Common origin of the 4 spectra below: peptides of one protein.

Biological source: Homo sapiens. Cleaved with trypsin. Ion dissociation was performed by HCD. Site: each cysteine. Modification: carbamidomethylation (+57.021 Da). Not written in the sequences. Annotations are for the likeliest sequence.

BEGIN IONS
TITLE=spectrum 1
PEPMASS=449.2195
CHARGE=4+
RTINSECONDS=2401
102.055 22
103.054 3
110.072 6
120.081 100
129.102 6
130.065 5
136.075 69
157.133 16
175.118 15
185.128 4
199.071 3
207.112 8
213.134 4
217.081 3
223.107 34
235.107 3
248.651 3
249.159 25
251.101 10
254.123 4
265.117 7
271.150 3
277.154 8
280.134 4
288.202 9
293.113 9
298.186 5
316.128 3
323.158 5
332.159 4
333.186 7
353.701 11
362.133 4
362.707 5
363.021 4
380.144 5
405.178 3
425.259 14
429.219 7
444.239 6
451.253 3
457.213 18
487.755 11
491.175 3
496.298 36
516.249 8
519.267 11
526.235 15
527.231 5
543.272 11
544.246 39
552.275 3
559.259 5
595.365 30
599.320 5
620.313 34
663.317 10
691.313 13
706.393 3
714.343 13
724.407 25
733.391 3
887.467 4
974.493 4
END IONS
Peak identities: y1 175.12 | y2 288.20 | y3 425.26 | y3++ 213.13 | y4 496.30 | y4++ 248.65 | y5 595.37 | y5++ 298.19 | y6 724.41 | y6++ 362.71 | y7 887.47 | y7++ 444.24 | y8 974.49 | y8++ 487.76 | y9++ 552.28 | b2 271.15 | b4 457.21 | b5 544.25 | b6 691.31 | y6-H2O 706.39 | y6-H2O++ 353.70 | y9-H2O++ 543.27 | b2-NH3 254.12 | b5-H2O 526.24 | a4 429.22 | a5 516.25 | a6 663.32 | internal-ES-H2O 199.07 | internal-SF-CO 207.11 | internal-ES 217.08 | internal-SY-CO 223.11 | internal-SF 235.11 | internal-SY 251.10 | internal-YE-CO 265.12 | internal-YE 293.11 | internal-ESY-H2O 362.13 | internal-ESY 380.14 | immonium E 102.06 | immonium H 110.07 | immonium F 120.08 | immonium Y 136.08
Putative IDs:
1. NRGESFESYEVAHLR: 99%

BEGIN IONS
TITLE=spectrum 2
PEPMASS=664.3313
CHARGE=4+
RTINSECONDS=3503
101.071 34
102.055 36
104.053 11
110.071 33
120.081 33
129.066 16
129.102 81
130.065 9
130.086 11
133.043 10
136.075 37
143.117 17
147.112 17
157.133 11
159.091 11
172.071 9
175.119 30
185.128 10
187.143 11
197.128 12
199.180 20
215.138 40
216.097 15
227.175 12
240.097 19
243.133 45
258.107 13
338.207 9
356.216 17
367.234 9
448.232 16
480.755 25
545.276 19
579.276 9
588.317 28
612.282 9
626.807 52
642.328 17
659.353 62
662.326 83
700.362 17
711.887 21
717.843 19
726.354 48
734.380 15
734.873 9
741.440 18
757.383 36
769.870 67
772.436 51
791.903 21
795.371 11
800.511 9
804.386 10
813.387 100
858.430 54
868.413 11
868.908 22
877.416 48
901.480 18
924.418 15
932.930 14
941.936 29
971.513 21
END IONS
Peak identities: y1 175.12 | y4 448.23 | y8++ 480.76 | y9++ 545.28 | y10++ 626.81 | y11++ 662.33 | y12++ 726.35 | y13++ 769.87 | y14++ 813.39 | y15++ 877.42 | y16++ 941.94 | b5 588.32 | b6 659.35 | b7 772.44 | b8 901.48 | y12-NH3++ 717.84 | y14-H2O++ 804.39 | y15-H2O++ 868.41 | y15-NH3++ 868.91 | y16-H2O++ 932.93 | b6-NH3 642.33 | internal-LA-CO 157.13 | internal-LA 185.13 | internal-IE-CO 215.14 | internal-QS 216.10 | internal-EQ-H2O 240.10 | internal-IE 243.13 | internal-EQ 258.11 | immonium Q 101.07 | immonium E 102.06 | immonium M 104.05 | immonium Y 136.08
Putative IDs:
1. KTMNLAIEQSSQAYEQRVEAMAR: 99%

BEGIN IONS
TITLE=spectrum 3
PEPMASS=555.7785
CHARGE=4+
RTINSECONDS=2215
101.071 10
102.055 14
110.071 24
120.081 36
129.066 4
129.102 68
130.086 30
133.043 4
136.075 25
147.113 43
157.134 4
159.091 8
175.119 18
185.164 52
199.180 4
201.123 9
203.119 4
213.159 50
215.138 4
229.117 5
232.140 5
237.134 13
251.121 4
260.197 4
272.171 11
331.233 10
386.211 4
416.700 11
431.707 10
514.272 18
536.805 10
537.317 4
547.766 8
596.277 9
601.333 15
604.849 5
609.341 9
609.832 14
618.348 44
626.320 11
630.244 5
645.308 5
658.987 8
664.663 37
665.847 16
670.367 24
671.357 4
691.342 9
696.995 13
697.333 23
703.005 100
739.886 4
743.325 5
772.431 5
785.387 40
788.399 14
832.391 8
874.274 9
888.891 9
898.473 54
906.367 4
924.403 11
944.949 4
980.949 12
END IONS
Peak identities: y1 147.11 | y2 260.20 | y3 331.23 | y9++ 536.81 | y10++ 601.33 | y11++ 665.85 | y15+++ 626.32 | y16+++ 664.66 | y17+++ 703.01 | b2 229.12 | b6 743.33 | b16++ 980.95 | y1-H2O 129.10 | y1-NH3 130.09 | b5-H2O 596.28 | a2 201.12 | immonium Q 101.07 | immonium E 102.06 | immonium F 120.08
Putative IDs:
1. LN[Deamidated]DRNEFEEQAKREEALK: 90%
2. LNDRN[Deamidated]EFEEQAKREEALK: 10%
The peaks do not settle the modification site.

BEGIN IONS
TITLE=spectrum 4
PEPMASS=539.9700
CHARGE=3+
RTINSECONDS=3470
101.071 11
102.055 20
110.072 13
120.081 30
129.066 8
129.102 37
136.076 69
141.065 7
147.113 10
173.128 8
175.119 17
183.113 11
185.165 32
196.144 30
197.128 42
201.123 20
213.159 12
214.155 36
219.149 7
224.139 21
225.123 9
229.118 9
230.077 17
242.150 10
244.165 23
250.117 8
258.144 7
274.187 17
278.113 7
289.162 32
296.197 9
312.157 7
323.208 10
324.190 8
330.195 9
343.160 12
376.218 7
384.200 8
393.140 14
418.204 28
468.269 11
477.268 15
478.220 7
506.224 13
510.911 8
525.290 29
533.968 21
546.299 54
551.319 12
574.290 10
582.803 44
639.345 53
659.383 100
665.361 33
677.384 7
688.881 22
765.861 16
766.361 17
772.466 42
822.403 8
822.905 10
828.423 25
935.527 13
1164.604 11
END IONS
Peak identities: y1 175.12 | y2 289.16 | y3 418.20 | y4 546.30 | y5 659.38 | y5++ 330.20 | y6 772.47 | y7 935.53 | y7++ 468.27 | y8++ 525.29 | y9 1164.60 | y9++ 582.80 | y10++ 639.35 | y11++ 688.88 | b2 242.15 | y9-NH3++ 574.29 | b2-H2O 224.14 | b2-NH3 225.12 | b3-H2O 323.21 | b3-NH3 324.19 | b5-H2O 551.32 | b7-H2O 828.42 | a1 101.07 | a2 214.16 | parent-H2O+++ 533.97 | internal-LV-CO 185.17 | internal-LD-CO 201.12 | internal-LV 213.16 | internal-LD 229.12 | internal-DN 230.08 | internal-NY-CO 250.12 | internal-KE 258.14 | internal-NY 278.11 | internal-LDN 343.16 | internal-DNY 393.14 | internal-LDNY 506.22 | immonium E 102.06 | immonium Y 136.08
Putative IDs:
1. QLVLDNYILKENR: 99%

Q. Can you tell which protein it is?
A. Coiled-coil domain-containing protein 63 (CCDC63, Q8NA47).

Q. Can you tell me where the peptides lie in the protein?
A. KTMNLAIEQSSQAYEQRVEAMAR (208-230), LNDRNEFEEQAKREEALK (270-287), NRGESFESYEVAHLR (295-309), QLVLDNYILKENR (527-539).

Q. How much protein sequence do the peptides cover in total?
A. 12%, that is 69 of 563 residues.